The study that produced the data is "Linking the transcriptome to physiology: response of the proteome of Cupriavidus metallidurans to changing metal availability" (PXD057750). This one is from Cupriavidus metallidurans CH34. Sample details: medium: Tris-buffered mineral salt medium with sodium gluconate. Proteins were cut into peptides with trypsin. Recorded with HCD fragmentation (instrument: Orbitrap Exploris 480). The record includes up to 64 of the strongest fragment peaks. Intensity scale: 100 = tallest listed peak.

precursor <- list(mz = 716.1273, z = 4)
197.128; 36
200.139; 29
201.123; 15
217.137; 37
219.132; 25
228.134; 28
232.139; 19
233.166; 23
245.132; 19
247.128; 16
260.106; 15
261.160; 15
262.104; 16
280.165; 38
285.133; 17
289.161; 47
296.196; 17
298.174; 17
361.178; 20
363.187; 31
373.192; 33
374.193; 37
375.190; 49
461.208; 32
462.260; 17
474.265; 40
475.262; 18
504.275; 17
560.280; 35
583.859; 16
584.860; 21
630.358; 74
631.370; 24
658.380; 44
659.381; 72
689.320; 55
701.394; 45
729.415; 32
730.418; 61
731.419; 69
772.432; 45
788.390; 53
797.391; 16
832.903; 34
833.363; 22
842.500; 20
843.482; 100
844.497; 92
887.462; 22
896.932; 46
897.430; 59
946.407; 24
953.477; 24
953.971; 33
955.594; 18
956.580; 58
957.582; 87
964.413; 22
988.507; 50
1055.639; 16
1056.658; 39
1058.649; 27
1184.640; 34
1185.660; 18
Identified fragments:
m/z 228.134: internal AGV
m/z 232.139: y2
m/z 285.133: b2
m/z 361.178: y3
m/z 474.265: y4
m/z 504.275: b9(2+)
m/z 630.358: y6
m/z 701.394: y7
m/z 772.432: y8
m/z 788.390: b15-H2O(2+)
m/z 797.391: b7
m/z 832.903: b16(2+)
m/z 843.482: y9
m/z 896.932: b17(2+)
m/z 897.430: b17(2+) isotope
m/z 953.477: b18(2+)
m/z 953.971: b18(2+) isotope
Putative peptide: HFAQANKPIAAVC[Trioxidation]HGAQLLAAAGVLEGR
Match confidence: 0.35